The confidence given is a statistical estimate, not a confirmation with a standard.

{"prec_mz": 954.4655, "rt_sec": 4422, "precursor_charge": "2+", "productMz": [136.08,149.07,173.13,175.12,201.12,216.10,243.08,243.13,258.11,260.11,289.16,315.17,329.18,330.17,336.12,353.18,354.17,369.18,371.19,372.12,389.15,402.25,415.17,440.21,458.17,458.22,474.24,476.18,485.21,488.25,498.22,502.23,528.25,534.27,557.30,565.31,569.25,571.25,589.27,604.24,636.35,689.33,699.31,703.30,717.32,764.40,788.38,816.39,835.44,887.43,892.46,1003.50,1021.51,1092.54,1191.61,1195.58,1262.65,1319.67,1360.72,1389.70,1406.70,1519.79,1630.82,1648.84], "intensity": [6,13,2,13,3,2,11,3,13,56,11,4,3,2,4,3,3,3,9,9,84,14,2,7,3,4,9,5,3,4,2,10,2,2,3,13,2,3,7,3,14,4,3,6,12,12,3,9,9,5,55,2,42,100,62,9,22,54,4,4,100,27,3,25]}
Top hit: MQEISGAVAEGAQAYLNR, confident
Modifications: none | Molecular formula: C80H130N24O28S | Precursor error: -2.2 ppm | Precursor neutral mass: 1906.916 Da | Residues whose order the peaks leave open: M1-Q2
Explained peaks: 136.08 imm(Y); 173.13 IS-CO internal; 175.12 y1; 201.12 IS internal; 216.10 SGA internal; 243.08 b2-NH3; 243.13 EI internal; 258.11 QE internal; 260.11 b2; 289.16 y2; 315.17 SGAV internal; 329.18 ISGA internal; 330.17 EIS internal; 353.18 QEI-H2O internal; 371.19 QEI internal; 372.12 b3-NH3; 389.15 b3; 402.25 y3; 458.22 QEIS internal; 474.24 a4; 485.21 b4-NH3; 502.23 b4; 565.31 y4; 571.25 b5-H2O; 589.27 b5; 636.35 y5; 689.33 a7; 699.31 b7-H2O; 717.32 b7; 764.40 y6; 816.39 b8; 835.44 y7; 887.43 b9; 892.46 y8; 1003.50 y9-H2O; 1021.51 y9; 1092.54 y10; 1191.61 y11; 1262.65 y12; 1319.67 y13; 1406.70 y14; 1519.79 y15; 1630.82 y16-H2O; 1648.84 y16

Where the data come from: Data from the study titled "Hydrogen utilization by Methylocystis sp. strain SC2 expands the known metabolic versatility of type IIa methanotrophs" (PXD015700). This one is from Methylocystis hydrogenophila. Experimental condition: strain: SC2; material: cells. Digestion protease: trypsin. Measured on Q Exactive.